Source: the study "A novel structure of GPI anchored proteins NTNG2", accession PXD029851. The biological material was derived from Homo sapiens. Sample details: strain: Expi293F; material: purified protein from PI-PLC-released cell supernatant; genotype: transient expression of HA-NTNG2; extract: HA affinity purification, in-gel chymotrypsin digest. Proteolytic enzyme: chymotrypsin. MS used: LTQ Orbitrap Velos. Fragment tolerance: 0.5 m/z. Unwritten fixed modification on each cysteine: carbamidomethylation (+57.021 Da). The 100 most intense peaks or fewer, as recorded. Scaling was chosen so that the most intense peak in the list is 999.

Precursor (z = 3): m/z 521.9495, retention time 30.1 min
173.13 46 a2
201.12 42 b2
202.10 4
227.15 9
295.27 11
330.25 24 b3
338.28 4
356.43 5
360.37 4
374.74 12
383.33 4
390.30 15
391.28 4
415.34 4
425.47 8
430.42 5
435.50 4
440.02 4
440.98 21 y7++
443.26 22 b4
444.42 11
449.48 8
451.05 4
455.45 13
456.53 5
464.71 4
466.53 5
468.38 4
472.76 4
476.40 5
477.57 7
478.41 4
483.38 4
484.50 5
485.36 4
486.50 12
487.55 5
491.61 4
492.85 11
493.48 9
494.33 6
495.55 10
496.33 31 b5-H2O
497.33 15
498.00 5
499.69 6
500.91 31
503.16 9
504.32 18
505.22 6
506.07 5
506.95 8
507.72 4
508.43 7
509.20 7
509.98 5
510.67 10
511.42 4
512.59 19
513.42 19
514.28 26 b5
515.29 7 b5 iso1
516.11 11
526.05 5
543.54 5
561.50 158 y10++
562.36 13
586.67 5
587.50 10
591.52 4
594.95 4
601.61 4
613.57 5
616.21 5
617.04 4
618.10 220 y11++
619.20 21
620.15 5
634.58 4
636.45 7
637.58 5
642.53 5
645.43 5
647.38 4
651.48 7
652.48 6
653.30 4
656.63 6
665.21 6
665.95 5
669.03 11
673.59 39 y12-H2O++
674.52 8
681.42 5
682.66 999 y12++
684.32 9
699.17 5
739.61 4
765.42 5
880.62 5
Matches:
1. SLELAGLDEIGKRY (fairly high, 85%)
2. other (very low, 15%)
PTMs: none | Monoisotopic mass: 1562.8304 Da | Precursor mass error: -2.4 ppm | Intensity explained: 72% | From protein: Renin receptor (ATP6AP2, O75787) | Measured neutral mass: 1562.827 Da | Order not fixed by the main ion series: S1-L2, G6-L7, D8-Y14